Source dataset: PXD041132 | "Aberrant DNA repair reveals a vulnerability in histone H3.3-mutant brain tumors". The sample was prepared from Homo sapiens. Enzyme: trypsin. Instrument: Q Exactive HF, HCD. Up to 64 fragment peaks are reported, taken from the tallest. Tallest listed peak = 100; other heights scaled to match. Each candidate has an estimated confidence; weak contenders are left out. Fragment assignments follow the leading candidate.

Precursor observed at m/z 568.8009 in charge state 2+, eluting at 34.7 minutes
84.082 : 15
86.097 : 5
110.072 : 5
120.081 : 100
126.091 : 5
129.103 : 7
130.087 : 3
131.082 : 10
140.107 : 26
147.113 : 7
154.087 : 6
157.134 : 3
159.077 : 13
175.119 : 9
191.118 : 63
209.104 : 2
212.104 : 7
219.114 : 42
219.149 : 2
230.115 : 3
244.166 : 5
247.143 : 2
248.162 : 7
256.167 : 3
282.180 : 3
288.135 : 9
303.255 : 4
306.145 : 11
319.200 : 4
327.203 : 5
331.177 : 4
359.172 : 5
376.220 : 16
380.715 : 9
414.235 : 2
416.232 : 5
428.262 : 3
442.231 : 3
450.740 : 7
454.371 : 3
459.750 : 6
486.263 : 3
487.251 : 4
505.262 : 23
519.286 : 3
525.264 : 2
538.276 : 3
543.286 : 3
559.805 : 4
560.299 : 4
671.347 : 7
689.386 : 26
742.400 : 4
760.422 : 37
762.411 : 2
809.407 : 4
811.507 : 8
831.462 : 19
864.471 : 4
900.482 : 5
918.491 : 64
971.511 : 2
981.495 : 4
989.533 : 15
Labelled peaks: y1 at 147.113; y2 at 248.162; y3 at 319.200; y4 at 376.220; y5 at 505.262; y6 at 689.386; y7 at 760.422; y7(2+) at 380.715; y8 at 831.462; y8(2+) at 416.232; y9 at 918.491; y9(2+) at 459.750; y10 at 989.533; b2 at 219.114; b3 at 306.145; y1-H2O at 129.103; y1-NH3 at 130.087; y5-H2O at 487.251; y9-H2O at 900.482; y9-H2O(2+) at 450.740; y10-H2O at 971.511; y10-H2O(2+) at 486.263; b3-H2O at 288.135; b4-H2O at 359.172; a2 at 191.118; int. AS-CO at 131.082; int. AS at 159.077; int. ASA-H2O at 212.104; int. ASA at 230.115; int. AK(+56.03) at 256.167; int. AAK(+56.03) at 327.203; int. SAAK(+56.03) at 414.235; int. AK(+56.03)EG at 442.231; imm K-NH3 at 84.082; imm F at 120.081
Potential peptides:
  FASAAK(+56.03)EGATK (prob. 0.90)
Modified residues: propionylation on K6
Molecular formula: C50H81N13O17
Error: -0.1 ppm
Share of listed intensity explained: 80%
Bonds covered: 10 of 10
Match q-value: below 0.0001
Organism: Homo sapiens
Measured neutral mass: 1135.587 Da
Order not shown by the fragments: none